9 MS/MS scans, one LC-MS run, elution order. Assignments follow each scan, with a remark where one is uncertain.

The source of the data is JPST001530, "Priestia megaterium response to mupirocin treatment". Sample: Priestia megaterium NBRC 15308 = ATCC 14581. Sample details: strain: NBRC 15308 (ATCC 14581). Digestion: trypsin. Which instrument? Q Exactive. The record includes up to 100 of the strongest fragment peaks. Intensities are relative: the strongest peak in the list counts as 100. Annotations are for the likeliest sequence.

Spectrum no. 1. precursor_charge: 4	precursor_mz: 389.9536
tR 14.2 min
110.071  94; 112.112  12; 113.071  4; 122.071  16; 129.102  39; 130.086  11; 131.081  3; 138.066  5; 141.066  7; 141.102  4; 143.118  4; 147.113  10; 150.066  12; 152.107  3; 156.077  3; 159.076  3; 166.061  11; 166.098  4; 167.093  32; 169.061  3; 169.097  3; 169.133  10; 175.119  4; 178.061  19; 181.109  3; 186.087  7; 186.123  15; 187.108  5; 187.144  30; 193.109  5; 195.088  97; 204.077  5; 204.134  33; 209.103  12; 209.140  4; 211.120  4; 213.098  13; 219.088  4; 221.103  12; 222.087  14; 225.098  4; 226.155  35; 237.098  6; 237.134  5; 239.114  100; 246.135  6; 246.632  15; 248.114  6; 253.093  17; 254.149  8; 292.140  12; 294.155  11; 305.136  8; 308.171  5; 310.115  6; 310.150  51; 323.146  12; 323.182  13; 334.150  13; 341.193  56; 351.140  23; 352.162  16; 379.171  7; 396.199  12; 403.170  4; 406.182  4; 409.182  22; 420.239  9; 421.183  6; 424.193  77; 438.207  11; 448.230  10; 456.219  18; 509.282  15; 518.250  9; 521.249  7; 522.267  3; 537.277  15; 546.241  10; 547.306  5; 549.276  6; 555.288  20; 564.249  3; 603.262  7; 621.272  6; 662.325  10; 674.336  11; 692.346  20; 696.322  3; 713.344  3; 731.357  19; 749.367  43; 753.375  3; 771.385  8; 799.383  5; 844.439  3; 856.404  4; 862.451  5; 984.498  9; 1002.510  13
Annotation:
Imm-H 110.071
y1-H2O 129.102
y1-NH3 130.086
int. GT-CO 131.081
int. GT-H2O 141.066
y1 147.113
int. GT 159.076
int. GH-CO 167.093
int. HA-CO 181.109
int. AN 186.087
y2-H2O 186.123
y2-NH3 187.108
int. GH 195.088
y2 204.134
int. HA 209.103
int. HV-CO 209.140
a2 211.120
b2-H2O 221.103
int. DH-CO 225.098
int. HV 237.134
b2 239.114
int. DH 253.093
b3-H2O 292.140
int. GHV 294.155
int. IGH 308.171
int. DHG 310.115
b3 310.150
int. HAN 323.146
y3-H2O 323.182
y3 341.193
int. HVD 352.162
a4 396.199
b4-H2O 406.182
int. GHVD 409.182
b4 424.193
y4-H2O 438.207
y4 456.219
a5 509.282
b5 537.277
y5 555.288
y6-H2O 674.336
y6 692.346
y7-H2O 731.357
y7 749.367
y8-H2O 844.439
y8 862.451
b10-H2O 984.498
b10 1002.510
Rank 1: THANIGTIGHVDHGK - firm, 99%

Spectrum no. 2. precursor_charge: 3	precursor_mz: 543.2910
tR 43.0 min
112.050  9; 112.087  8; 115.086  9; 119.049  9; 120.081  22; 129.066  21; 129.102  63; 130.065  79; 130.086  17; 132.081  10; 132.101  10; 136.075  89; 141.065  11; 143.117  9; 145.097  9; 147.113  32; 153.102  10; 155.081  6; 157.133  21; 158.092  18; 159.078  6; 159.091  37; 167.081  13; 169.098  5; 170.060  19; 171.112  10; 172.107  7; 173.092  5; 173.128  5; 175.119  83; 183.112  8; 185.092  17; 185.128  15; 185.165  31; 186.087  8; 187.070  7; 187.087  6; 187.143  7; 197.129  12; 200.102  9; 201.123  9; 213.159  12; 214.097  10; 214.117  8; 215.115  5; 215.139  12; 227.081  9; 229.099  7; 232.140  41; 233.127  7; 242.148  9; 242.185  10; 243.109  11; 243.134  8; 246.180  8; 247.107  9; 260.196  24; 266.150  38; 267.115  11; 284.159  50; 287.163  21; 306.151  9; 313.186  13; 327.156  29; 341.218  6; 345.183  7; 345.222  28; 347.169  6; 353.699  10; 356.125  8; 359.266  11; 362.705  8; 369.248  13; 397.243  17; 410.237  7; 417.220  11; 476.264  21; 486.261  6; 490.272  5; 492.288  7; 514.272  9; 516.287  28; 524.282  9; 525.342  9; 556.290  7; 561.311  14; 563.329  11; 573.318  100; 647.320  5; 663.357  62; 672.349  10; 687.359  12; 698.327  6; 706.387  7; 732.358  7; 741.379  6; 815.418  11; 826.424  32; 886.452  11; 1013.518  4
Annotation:
Imm-R-NH3 112.087
y1-NH3 158.092
a2 159.078
y1 175.119
b2 187.070
int. AGA 200.102
int. GAN 243.109
y5++ 287.163
y3 345.222
b7-H2O++ 362.705
b4-H2O 410.237
y4 476.264
b5-H2O 524.282
y5-NH3 556.290
y5 573.318
y6 687.359
y7-NH3 741.379
y8 815.418
y9 886.452
Rank 1: EGLKNVTAGANPMGIR - fair, 80%; alternatively EGLKNVTAGANPMGLR - speculative, 15%

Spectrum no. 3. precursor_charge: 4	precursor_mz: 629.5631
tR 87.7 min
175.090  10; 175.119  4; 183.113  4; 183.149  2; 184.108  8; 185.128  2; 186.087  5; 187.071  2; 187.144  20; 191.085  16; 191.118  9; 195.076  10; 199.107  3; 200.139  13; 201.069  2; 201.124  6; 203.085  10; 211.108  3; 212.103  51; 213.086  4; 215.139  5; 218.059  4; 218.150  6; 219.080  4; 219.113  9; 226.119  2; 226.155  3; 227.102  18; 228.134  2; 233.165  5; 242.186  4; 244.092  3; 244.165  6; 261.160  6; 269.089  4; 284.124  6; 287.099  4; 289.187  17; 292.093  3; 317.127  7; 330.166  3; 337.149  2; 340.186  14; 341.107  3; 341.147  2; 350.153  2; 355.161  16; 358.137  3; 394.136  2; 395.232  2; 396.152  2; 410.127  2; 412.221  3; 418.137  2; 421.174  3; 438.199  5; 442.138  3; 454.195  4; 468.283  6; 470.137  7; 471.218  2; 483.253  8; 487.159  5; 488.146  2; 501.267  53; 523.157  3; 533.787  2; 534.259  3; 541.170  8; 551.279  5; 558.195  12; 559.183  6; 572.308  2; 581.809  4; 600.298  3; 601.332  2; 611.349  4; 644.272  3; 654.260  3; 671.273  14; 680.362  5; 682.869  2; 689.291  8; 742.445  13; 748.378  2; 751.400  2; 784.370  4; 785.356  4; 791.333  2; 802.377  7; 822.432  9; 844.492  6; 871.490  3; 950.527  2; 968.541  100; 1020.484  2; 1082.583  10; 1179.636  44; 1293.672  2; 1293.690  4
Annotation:
int. AM-CO 175.090
int. NP-CO 184.108
int. AI 185.128
int. AN 186.087
int. DA 187.071
a2 191.085
int. FA-CO 191.118
int. PE-CO 199.107
y2-H2O 200.139
b2-H2O 201.069
y2-NH3 201.124
int. AM 203.085
int. NP 212.103
int. PD 213.086
y2 218.150
b2 219.080
int. FA 219.113
int. KP 226.155
int. PE 227.102
int. IF-CO 233.165
int. IK 242.186
int. GDA 244.092
int. IF 261.160
int. PDA 284.124
int. NGD 287.099
y3 289.187
int. MAN 317.127
int. PEI 340.186
int. NPE 341.147
int. FAM 350.153
int. PDAA 355.161
int. NGDA 358.137
int. KPDA 412.221
int. MNGD 418.137
int. PNPE 438.199
int. PEIK 468.283
y5-H2O 483.253
b5-H2O 487.159
b5-NH3 488.146
y5 501.267
int. PNPEI 551.279
b6-H2O 558.195
b6-NH3 559.183
y11-NH3++ 581.809
y6-H2O 611.349
int. PEIKPD 680.362
y13++ 682.869
b7 689.291
y7 742.445
y14++ 748.378
b8-H2O 784.370
b8-NH3 785.356
b8 802.377
y8 871.490
y9-H2O 950.527
y9 968.541
b10 1020.484
y10 1082.583
y11 1179.636
y12 1293.672
Rank 1: SMNGDAIIFAMANPNPEIKPDAAK - firm, 99%

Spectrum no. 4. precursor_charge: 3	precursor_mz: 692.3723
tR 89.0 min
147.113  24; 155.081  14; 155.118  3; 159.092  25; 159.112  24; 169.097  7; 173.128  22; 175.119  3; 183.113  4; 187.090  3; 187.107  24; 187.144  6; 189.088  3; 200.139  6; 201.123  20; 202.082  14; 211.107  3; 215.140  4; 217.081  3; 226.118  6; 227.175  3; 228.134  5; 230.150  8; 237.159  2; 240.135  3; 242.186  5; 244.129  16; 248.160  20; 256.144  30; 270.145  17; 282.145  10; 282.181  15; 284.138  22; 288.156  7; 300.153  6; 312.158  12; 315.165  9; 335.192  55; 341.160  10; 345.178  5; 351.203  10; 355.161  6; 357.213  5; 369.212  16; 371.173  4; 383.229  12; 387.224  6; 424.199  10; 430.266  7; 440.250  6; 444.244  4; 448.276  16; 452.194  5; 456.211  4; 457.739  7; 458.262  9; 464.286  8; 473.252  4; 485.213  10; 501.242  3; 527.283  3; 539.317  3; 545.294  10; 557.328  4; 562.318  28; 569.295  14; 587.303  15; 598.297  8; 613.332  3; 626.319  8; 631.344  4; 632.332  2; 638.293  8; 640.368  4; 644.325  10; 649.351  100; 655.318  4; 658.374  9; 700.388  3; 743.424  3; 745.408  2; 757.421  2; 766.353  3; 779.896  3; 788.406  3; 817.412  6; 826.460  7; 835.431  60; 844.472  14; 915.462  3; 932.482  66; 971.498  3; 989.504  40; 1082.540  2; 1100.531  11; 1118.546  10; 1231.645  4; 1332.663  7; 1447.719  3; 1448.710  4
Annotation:
y1 147.113
int. GP 155.081
y3-H2O++ 159.092
a2 159.112
b2-H2O 169.097
int. SL-CO 173.128
int. SL-H2O 183.113
b2 187.107
int. TL-CO 187.144
int. ST 189.088
int. NI-CO 200.139
int. SL 201.123
int. SN 202.082
int. TL 215.140
int. DT 217.081
int. NI 228.134
y2-H2O 230.150
int. IK 242.186
int. KD 244.129
y2 248.160
int. PW-CO 256.144
int. SLS-H2O 270.145
int. LEG-H2O 282.145
b3-H2O 282.181
int. PW 284.138
int. SLS 288.156
int. LEG 300.153
int. SNI 315.165
y3 335.192
int. GPW 341.160
int. KDT 345.178
int. IKD 357.213
b4-H2O 369.212
int. PWS 371.173
b4 387.224
y4-H2O 430.266
int. SIKD 444.244
y4 448.276
y8-H2O++ 457.739
int. IKDT 458.262
int. PWSN 485.213
int. WSNI 501.242
y5-NH3 545.294
y5 562.318
int. PWSNI 598.297
y6-H2O 631.344
y6 649.351
b7 743.424
y14-NH3++ 779.896
y14++ 788.406
y7-H2O 817.412
b8-H2O 826.460
y7 835.431
b8 844.472
y8-NH3 915.462
y8 932.482
y9-H2O 971.498
y9 989.504
y10-H2O 1100.531
y10 1118.546
Rank 1: VSLSIKDTLEGPWSNISTK - firm, 99%

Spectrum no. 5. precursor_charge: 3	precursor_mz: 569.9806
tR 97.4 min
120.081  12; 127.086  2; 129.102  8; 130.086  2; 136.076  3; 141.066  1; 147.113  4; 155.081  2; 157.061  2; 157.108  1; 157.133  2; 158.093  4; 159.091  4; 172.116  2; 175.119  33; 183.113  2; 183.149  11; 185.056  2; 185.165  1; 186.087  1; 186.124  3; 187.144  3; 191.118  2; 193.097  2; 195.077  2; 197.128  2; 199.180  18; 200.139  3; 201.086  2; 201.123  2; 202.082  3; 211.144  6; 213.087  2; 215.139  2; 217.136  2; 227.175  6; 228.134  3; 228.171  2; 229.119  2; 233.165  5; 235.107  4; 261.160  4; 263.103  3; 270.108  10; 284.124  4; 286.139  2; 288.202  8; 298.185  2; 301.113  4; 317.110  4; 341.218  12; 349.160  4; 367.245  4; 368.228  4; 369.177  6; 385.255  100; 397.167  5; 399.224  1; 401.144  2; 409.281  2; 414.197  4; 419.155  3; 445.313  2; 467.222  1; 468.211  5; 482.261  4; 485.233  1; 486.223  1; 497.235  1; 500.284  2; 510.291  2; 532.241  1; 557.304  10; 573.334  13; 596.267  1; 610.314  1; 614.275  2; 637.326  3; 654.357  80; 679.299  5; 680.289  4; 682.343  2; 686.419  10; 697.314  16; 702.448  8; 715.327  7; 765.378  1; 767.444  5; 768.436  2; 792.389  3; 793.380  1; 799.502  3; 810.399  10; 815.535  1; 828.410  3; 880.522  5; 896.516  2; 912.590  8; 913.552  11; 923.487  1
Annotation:
int. PG-CO 127.086
int. PG 155.081
y1-H2O 157.108
a2 158.093
y1 175.119
int. LP-CO 183.149
b2 186.087
int. TI-CO 187.144
int. TI-H2O 197.128
int. AE 201.086
int. DI-CO 201.123
int. LP 211.144
int. DP 213.087
int. TI 215.139
int. DI 229.119
int. PGD 270.108
int. GDI 286.139
y2 288.202
b3 301.113
y3-H2O 367.245
y3-NH3 368.228
y3 385.255
b4-NH3 397.167
b4 414.197
b5-H2O 467.222
b5-NH3 468.211
b5 485.233
y4 500.284
y5 557.304
b6-H2O 596.267
b6 614.275
y6-NH3 637.326
y6 654.357
b7-H2O 697.314
b7 715.327
y7 767.444
b8-H2O 810.399
b8 828.410
y8 880.522
b9-H2O 923.487
Rank 1: QGDIAETILLPGDPLR - firm, 99%
Probably mixed in: LINLLGVELR, 2+, precursor 570.36. Ions: b2 227.175, b3 341.218, y5 573.334, y6 686.419, y7 799.502

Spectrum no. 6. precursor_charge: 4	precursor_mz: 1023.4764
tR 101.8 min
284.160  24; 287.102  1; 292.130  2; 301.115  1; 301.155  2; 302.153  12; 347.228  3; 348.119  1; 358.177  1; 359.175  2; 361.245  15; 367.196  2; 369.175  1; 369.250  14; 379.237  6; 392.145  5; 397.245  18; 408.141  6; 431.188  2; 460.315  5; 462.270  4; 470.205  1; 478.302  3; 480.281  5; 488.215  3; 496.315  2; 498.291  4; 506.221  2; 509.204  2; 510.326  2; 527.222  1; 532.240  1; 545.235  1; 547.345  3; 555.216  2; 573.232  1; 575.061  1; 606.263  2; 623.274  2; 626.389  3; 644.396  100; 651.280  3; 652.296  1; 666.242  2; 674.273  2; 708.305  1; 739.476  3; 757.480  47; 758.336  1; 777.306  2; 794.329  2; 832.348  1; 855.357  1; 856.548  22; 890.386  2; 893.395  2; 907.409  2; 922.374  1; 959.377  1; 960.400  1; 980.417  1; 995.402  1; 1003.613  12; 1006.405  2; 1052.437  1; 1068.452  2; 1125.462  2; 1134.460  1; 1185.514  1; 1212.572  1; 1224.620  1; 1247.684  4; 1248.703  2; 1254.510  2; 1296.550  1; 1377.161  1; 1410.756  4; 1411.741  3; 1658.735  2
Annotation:
int. PSV 284.160
int. ENG 301.115
b3 302.153
y3 361.245
int. DEF 392.145
int. VLPS 397.245
int. YDE 408.141
y4 460.315
int. PSVIT 498.291
y5 547.345
y6-H2O 626.389
y6 644.396
b6 651.280
b7 708.305
y7-H2O 739.476
y7 757.480
y8 856.548
y9 1003.613
b21-H2O++ 1125.462
y11 1247.684
b13-H2O 1296.550
y12 1410.756
Rank 1: AMVYGEGPSYTSAEECVKDSYENGIYDEFVLPSVITK - good, 90%

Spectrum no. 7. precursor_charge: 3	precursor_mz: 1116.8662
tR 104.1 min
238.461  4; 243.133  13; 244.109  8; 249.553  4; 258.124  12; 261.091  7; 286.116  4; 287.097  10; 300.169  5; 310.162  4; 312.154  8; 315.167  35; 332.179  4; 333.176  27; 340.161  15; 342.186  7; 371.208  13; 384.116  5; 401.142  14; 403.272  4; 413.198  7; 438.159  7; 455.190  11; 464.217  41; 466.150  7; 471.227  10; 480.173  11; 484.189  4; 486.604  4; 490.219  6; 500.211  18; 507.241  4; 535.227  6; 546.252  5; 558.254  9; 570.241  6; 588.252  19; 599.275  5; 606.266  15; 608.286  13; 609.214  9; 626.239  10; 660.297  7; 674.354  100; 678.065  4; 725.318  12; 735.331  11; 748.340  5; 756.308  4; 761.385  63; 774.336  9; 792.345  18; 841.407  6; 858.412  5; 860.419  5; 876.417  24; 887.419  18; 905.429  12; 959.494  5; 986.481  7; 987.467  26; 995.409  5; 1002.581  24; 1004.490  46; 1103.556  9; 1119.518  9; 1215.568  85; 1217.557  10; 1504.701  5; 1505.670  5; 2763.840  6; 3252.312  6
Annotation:
int. LE 243.133
int. GW 244.109
int. WA 258.124
int. ME 261.091
int. NNG 286.116
int. NGD 287.097
int. WL 300.169
y3-H2O 315.167
y3 333.176
int. PNQ 340.161
int. PLM 342.186
int. AWL 371.208
int. NNGD 401.142
int. PNQD 455.190
y4 464.217
int. PLME 471.227
b5 535.227
b6-H2O 588.252
b6 606.266
y11++ 608.286
y6 674.354
y7 761.385
b7-H2O 774.336
b7 792.345
y8 876.417
b8-H2O 887.419
b8 905.429
b9-H2O 986.481
b9 1004.490
b10 1103.556
y11 1215.568
y14 1504.701
Rank 1: FGSGWAWLVVNNGDLEVTSTPNQDSPLMEGK - good, 90%

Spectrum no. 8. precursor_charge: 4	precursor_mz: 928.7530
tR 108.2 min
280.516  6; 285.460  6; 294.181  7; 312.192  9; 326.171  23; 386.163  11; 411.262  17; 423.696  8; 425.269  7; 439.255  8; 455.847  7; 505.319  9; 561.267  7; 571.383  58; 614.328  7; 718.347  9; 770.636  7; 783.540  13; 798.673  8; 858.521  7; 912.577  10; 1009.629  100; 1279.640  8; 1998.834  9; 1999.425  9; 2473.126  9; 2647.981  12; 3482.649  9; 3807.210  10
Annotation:
int. LPT-H2O 294.181
int. LPT 312.192
int. PEV 326.171
int. VLPT 411.262
int. LPEV 439.255
y9++ 505.319
b5 561.267
y5 571.383
int. PFIQQ 614.328
y7 783.540
y8 912.577
y9 1009.629
Rank 1: LANDFKPESFEPFIQQEISLQQLPEVLPTLLK - tentative, 60%

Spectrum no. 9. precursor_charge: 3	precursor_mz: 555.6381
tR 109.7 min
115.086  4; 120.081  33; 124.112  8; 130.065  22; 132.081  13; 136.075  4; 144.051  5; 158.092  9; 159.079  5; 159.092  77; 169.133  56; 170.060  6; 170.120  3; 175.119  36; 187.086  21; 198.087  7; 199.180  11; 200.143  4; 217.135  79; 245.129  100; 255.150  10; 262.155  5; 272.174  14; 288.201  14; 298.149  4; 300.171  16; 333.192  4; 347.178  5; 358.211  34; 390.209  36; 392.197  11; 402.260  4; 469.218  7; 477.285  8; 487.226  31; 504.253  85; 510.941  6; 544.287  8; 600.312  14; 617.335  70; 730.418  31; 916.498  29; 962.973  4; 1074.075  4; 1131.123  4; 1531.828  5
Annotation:
Imm-F 120.081
y1-NH3 158.092
Imm-W 159.092
y1 175.119
a2 217.135
b2 245.129
int. IW-CO 272.174
int. IW 300.171
int. PFI 358.211
y4 390.209
b3 392.197
y5-NH3 487.226
y5 504.253
int. PFIW 544.287
y6-NH3 600.312
y6 617.335
y7 730.418
y8 916.498
Rank 1: IMFPFIWLLNGSAR - firm, 99%